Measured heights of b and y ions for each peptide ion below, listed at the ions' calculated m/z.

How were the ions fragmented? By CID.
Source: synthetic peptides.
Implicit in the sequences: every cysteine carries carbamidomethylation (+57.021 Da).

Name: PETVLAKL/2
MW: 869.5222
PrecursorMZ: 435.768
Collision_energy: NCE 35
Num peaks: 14
132.1019 5 y1
227.1026 16 b2
260.1969 18 y2
328.1503 6 b3
331.2340 6 y3
370.2211 13 b7++
427.2187 95 b4
444.3181 5 y4
540.3028 6 b5
543.3865 6 y5
611.3399 100 b6
644.4341 31 y6
739.4349 19 b7
773.4767 5 y7

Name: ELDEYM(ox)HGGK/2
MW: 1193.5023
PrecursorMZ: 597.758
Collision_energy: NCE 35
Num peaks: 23
204.1343 5 y2
243.1339 8 b2
261.1557 26 y3
354.6603 5 y6++
358.1609 5 b3
398.2146 32 y4
419.1816 24 y7++
467.6842 13 b7++
476.6951 100 y8++
487.2035 13 b4
496.1949 13 b8++
524.7056 16 b9++
533.2371 58 y9++
545.2501 45 y5
650.2668 5 b5
708.3134 58 y6
797.3022 5 b6
837.3560 37 y7
934.3611 18 b7
952.3829 79 y8
991.3826 8 b8
1048.4041 18 b9
1065.4669 3 y9

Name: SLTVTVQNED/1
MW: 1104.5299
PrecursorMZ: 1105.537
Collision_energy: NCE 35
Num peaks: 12
377.1303 4 y3
401.2395 2 b4
502.2871 4 b5
505.1889 37 y4
601.3555 18 b6
604.2573 21 y5
705.3050 43 y6
729.4141 15 b7
804.3734 15 y7
843.4570 19 b8
905.4211 22 y8
972.4996 100 b9

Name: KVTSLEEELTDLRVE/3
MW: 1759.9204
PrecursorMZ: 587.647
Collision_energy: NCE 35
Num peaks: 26
247.1288 13 y2
258.6606 1 y4++
329.2183 3 b3
366.6980 12 y6++
394.2134 1 b7++
403.2299 20 y3
416.2504 1 b4
423.2400 7 y7++
458.7347 9 b8++
515.2768 33 b9++
516.3140 33 y4
529.3344 7 b5
552.2826 4 y9++
565.8006 35 b10++
616.8039 2 y10++
623.3141 18 b11++
631.3409 38 y5
658.3770 7 b6
679.8561 17 b12++
732.3887 46 y6
757.9067 100 b13++
787.4196 6 b7
807.4409 98 b14++
845.4727 4 y7
916.4622 15 b8
1029.5463 7 b9

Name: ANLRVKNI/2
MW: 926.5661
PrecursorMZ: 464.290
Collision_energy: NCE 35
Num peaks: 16
186.0873 11 b2
228.1399 7 b4++
246.1448 25 y2
299.1714 2 b3
341.7216 12 b6++
371.7503 10 y6++
374.2398 8 y3
398.7430 75 b7++
428.7718 15 y7++
455.2725 55 b4
473.3082 5 y4
554.3409 15 b5
629.4093 14 y5
682.4359 100 b6
742.4934 13 y6
796.4788 5 b7

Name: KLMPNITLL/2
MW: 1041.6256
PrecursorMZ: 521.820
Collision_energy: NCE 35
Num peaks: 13
242.1863 6 b2
245.1860 100 y2
346.2336 19 y3
373.2268 76 b3
399.7307 10 b7++
456.2728 53 b8++
459.3177 3 y4
584.3225 3 b5
670.4134 82 y6
697.4066 40 b6
798.4542 35 b7
801.4539 10 y7
911.5383 54 b8

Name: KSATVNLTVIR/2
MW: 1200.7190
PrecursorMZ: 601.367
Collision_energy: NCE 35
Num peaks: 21
175.1190 3 y1
216.1343 3 b2
287.1714 2 b3
288.2030 5 y2
387.2714 8 y3
388.2191 3 b4
458.2847 2 y8++
487.2875 11 b5
488.3191 23 y4
493.8033 3 y9++
514.3110 2 b10++
537.3193 2 y10++
714.4145 4 b7
715.4461 54 y6
814.5145 32 y7
815.4622 17 b8
914.5306 6 b9
915.5622 28 y8
986.5993 43 y9
1027.6146 12 b10
1073.6313 100 y10

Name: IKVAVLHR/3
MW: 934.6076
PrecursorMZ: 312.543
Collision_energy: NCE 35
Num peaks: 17
156.5926 5 y2++
171.1310 10 b3++
175.1190 15 y1
213.1346 14 y3++
242.1863 26 b2
256.1837 4 b5++
262.6688 18 y4++
298.1874 25 y5++
341.2547 2 b3
347.7216 100 y6++
381.2552 4 b7++
411.7690 62 y7++
412.2918 37 b4
425.2619 27 y3
511.3603 12 b5
524.3303 18 y4
595.3674 6 y5

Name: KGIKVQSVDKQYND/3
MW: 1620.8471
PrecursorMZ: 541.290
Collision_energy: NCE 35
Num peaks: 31
186.1237 1 b2
214.1550 2 b4++
248.0877 10 y2
263.6892 1 b5++
299.2078 7 b3
327.7185 2 b6++
371.2345 1 b7++
411.1510 8 y3
420.7687 8 b8++
427.3027 6 b4
441.2036 3 y7++
478.2822 26 b9++
484.7196 10 y8++
526.3712 38 b5
598.2831 8 y10++
606.3589 12 b11++
654.4297 9 b6
662.3306 9 y11++
667.3046 15 y5
687.8906 44 b12++
718.8726 12 y12++
741.4617 2 b7
744.9121 38 b13++
747.3834 100 y13++
782.3315 38 y6
840.5302 2 b8
881.4000 7 y7
955.5571 3 b9
968.4319 14 y8
1083.6521 2 b10
1195.5590 2 y10

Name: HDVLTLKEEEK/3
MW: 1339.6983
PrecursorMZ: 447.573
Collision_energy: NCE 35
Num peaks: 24
147.1128 10 y1
253.0931 20 b2
276.1554 45 y2
283.6503 3 b5++
331.6714 12 y5++
352.1616 15 b3
388.2134 14 y6++
404.2398 2 b7++
405.1980 4 y3
438.7373 14 y7++
465.2456 23 b4
468.7611 13 b8++
495.2793 6 y8++
533.2824 100 b9++
534.2406 48 y4
544.8135 20 y9++
566.2933 25 b5
597.8037 35 b10++
602.3270 48 y10++
662.3356 35 y5
679.3774 37 b6
775.4196 6 y6
807.4723 3 b7
876.4673 5 y7

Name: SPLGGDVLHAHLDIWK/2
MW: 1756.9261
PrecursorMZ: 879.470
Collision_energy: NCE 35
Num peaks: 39
298.1761 9 b3
333.1921 27 y2
355.1976 4 b4
412.2191 4 b5
438.7323 2 b9++
446.2762 32 y3
510.2747 7 y8++
527.2460 23 b6
542.7803 2 b11++
561.3031 26 y4
566.8167 2 y9++
599.3224 6 b12++
616.3510 10 y10++
626.3144 15 b7
656.8359 51 b13++
673.8644 4 y11++
674.3872 28 y5
702.3751 15 y12++
713.3779 66 b14++
730.8859 91 y13++
739.3985 22 b8
787.4279 83 y14++
806.4175 100 b15++
811.4461 54 y6
835.9543 11 y15++
882.4832 4 y7
947.4945 44 b10
1019.5421 74 y8
1084.5535 24 b11
1132.6262 52 y9
1197.6375 28 b12
1231.6946 37 y10
1312.6644 63 b13
1346.7216 7 y11
1403.7430 11 y12
1425.7485 54 b14
1460.7645 27 y13
1573.8485 6 y14
1611.8278 6 b15

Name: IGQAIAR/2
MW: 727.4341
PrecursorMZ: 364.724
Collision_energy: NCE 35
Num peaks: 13
171.1128 22 b2
175.1190 18 y1
246.1561 37 y2
279.6715 88 y5++
299.1714 51 b3
308.1823 10 y6++
359.2401 52 y3
370.2085 9 b4
430.2773 100 y4
483.2926 15 b5
554.3297 5 b6
558.3358 45 y5
615.3573 66 y6

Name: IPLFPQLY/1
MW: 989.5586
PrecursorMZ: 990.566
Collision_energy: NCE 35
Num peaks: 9
423.2238 1 y3
471.2966 9 b4
520.2766 100 y4
568.3494 2 b5
667.3450 32 y5
696.4079 36 b6
780.4291 1 y6
809.4920 60 b7
877.4818 22 y7

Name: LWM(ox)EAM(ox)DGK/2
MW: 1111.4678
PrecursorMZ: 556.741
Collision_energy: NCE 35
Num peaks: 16
204.1343 5 y2
300.1707 31 b2
319.1612 4 y3
407.1595 4 y7++
447.2061 7 b3
466.1966 7 y4
500.1992 30 y8++
537.2337 10 y5
576.2487 4 b4
647.2858 3 b5
666.2763 31 y6
794.3212 4 b6
813.3117 100 y7
909.3481 7 b7
966.3696 1 b8
999.3911 2 y8